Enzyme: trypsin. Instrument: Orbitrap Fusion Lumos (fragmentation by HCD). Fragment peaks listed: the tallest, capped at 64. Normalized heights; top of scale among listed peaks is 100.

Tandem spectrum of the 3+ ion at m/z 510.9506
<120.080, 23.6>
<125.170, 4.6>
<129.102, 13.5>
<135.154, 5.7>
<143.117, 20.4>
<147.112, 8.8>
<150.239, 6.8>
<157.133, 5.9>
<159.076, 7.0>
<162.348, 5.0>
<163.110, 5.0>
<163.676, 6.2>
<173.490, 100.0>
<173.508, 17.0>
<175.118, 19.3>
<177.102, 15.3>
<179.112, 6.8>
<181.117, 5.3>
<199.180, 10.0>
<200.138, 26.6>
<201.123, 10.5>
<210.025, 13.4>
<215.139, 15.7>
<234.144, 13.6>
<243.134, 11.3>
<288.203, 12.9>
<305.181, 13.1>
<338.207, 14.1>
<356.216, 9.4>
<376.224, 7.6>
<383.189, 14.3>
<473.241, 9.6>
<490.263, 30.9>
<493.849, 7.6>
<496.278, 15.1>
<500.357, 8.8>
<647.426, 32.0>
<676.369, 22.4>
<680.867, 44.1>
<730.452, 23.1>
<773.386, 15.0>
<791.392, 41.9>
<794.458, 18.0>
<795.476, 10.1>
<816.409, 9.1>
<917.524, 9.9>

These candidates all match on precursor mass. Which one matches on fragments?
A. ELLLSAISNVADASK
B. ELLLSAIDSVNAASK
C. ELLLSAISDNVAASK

B, namely ELLLSAIDSVNAASK.

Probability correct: 99%
Ions assigned: 147.112 (y1), 234.144 (y2), 305.181 (y3), 376.224 (y4), 490.263 (y5), 676.369 (y7), 791.392 (y8), 243.134 (b2), 356.216 (b3), 129.102 (y1-H2O), 473.241 (y5-NH3), 773.386 (y8-H2O), 338.207 (b3-H2O), 215.139 (a2)